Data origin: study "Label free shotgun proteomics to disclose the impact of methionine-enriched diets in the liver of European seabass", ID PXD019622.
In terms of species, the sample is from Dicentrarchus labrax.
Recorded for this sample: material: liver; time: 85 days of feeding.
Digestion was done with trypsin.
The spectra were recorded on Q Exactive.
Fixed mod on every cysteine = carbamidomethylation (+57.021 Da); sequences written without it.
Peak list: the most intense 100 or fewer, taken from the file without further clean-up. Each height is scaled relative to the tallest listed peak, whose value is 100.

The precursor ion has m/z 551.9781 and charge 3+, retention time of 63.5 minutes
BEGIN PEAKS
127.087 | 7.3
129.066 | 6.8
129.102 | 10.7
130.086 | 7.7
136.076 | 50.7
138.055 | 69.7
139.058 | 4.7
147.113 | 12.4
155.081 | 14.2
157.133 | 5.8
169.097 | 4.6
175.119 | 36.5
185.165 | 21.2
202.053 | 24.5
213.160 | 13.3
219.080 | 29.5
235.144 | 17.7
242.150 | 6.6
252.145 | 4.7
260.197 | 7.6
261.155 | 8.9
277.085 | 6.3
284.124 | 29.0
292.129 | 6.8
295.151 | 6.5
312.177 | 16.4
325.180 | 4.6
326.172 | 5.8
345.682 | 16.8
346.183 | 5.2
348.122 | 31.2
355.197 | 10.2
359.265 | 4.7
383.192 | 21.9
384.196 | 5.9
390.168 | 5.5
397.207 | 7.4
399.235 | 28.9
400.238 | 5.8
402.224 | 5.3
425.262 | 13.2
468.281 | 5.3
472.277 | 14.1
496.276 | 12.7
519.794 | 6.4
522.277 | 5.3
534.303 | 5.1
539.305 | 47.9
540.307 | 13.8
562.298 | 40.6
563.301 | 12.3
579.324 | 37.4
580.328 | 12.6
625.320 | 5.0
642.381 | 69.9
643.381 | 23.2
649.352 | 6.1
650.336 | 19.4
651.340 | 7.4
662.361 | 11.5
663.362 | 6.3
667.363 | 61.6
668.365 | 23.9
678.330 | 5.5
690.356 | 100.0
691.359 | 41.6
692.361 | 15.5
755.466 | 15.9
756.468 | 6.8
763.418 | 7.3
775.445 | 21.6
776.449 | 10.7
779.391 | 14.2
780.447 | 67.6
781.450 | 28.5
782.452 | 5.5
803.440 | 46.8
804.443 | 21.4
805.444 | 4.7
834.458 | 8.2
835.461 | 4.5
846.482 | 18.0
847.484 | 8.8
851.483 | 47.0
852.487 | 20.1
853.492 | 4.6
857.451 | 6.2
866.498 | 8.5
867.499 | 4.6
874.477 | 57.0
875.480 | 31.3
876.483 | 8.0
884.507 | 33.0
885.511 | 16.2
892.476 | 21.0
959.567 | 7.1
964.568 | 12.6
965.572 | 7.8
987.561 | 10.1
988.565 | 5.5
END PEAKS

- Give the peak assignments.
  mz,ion
127.087,b2-NH3++
136.076,immonium Y
175.119,y1
242.150,int. QL
292.129,int. YQ
295.151,y2-NH3
312.177,y2
345.682,b5++
346.183,b5++ iso1
399.235,b3
400.238,b3 iso1
402.224,b6++
425.262,y3
522.277,y4-NH3
534.303,a4
539.305,y4
540.307,y4 iso1
562.298,b4
563.301,b4 iso1
650.336,y5-NH3
651.340,y5-NH3 iso1
662.361,a5
663.362,a5 iso1
667.363,y5
668.365,y5 iso1
690.356,b5
691.359,b5 iso1
692.361,b5 iso2
763.418,y6-NH3
775.445,a6
776.449,a6 iso1
780.447,y6
781.450,y6 iso1
782.452,y6 iso2
803.440,b6
804.443,b6 iso1
805.444,b6 iso2
834.458,y7-NH3
835.461,y7-NH3 iso1
846.482,a7
847.484,a7 iso1
851.483,y7
852.487,y7 iso1
853.492,y7 iso2
857.451,b7-NH3
874.477,b7
875.480,b7 iso1
876.483,b7 iso2
959.567,a8
964.568,y8
965.572,y8 iso1
987.561,b8
988.565,b8 iso1

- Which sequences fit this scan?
  RLEYQLALQNLHR
Conf.: 99%

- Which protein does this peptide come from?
  ATP synthase subunit b (atp5pb, A0A8C4I1W6), residues 192 to 204.

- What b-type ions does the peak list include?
  b3, b4, b5, b6, b7 and b8.